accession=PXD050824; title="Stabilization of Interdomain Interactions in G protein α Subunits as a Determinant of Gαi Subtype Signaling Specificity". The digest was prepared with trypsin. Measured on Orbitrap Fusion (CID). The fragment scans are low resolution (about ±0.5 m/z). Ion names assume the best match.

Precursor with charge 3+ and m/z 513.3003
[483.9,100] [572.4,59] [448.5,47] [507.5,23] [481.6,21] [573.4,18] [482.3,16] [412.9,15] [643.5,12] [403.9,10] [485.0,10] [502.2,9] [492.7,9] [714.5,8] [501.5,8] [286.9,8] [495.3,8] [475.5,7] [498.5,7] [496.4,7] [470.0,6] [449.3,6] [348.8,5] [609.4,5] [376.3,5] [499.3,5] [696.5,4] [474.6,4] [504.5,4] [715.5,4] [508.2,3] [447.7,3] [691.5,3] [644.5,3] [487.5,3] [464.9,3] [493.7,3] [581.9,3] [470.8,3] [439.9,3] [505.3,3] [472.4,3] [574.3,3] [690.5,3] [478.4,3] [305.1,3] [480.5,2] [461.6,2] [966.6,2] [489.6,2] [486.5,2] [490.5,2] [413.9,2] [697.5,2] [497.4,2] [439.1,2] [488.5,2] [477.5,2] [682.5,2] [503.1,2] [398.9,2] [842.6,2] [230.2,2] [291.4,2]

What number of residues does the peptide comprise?
Peptide length = 11 residues.

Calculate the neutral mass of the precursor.
1536.879 Da, found by subtracting 1.00728 from the m/z and multiplying the difference by 3.

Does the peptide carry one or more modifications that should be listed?
Yes, the following: a TMT 6/10/11-plex tag on the N-terminus and a TMT 6/10/11-plex tag on K11.

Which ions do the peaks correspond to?
376.3 -> y1 +K(tmt), 572.4 -> y3 +PV, 643.5 -> y4 +A, 714.5 -> y5 +A, 842.6 -> y6 +Q, 472.4 -> b3 +(tmt)-GGQ, 609.4 -> b4 +H, 412.9 -> b6(2+) +SQ, 448.5 -> b7(2+) +A, 966.6 -> b8 +A, 483.9 -> b8(2+), 581.9 -> b10(2+) +PV, 403.9 -> b6-18(2+), 507.5 -> precursor-18(3+), 573.4 -> y3+i, 644.5 -> y4+i, 715.5 -> y5+i

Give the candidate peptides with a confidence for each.
1. (tmt)-GGQHSQAAPVK(tmt) | 99%